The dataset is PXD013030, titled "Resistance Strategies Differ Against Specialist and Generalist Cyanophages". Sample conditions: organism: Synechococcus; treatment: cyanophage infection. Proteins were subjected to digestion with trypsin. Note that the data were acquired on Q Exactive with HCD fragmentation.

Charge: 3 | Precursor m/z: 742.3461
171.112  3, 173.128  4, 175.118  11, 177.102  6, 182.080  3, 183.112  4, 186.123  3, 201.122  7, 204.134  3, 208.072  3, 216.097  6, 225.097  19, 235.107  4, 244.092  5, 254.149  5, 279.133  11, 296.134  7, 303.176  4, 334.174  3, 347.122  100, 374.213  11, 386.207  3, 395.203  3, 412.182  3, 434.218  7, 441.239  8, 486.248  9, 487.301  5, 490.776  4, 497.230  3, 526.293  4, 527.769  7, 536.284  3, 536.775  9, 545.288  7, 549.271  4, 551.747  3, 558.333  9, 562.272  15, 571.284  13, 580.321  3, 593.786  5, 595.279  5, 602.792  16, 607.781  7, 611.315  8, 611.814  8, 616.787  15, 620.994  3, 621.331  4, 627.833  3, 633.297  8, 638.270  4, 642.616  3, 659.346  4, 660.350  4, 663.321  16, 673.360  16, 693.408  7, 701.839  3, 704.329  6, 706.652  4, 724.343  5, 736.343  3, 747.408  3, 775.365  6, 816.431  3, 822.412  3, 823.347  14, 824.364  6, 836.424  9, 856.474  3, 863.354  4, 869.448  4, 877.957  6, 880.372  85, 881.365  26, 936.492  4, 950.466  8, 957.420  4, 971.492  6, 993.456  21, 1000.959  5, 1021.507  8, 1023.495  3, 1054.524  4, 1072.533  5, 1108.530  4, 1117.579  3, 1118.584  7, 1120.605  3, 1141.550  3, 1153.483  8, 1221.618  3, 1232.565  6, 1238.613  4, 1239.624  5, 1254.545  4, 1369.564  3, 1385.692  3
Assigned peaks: 175.118: y1 | 225.097: b2 | 296.134: b3 | 395.203: b4 | 412.182: y6 2+ | 434.218: y3 | 486.248: b8 2+ | 497.230: y8 2+ | 527.769: b9-H2O 2+ | 536.775: b9 2+ | 562.272: y4 | 580.321: b5 | 607.781: b10-H2O 2+ | 616.787: b10 2+ | 663.321: y5 | 693.408: b6 | 701.839: b12 2+ | 736.343: precursor-H2O 3+ | 823.347: y6 | 856.474: b7 | 863.354: y7-NH3 | 880.372: y7 | 971.492: b8 | 993.456: y8 | 1000.959: y16 2+ | 1054.524: b9-H2O | 1072.533: b9 | 1153.483: y9 | 1232.565: b10 | 1254.545: y10 | 1369.564: y11
Plausible peptides:
- SHAVK(cam)IYDTC(cam)IGC(cam)TQC(cam)VR | 0.90
Monoisotopic mass: 2224.0187 Da; Mass error: -1.0 ppm; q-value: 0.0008; Measured neutral mass: 2224.016 Da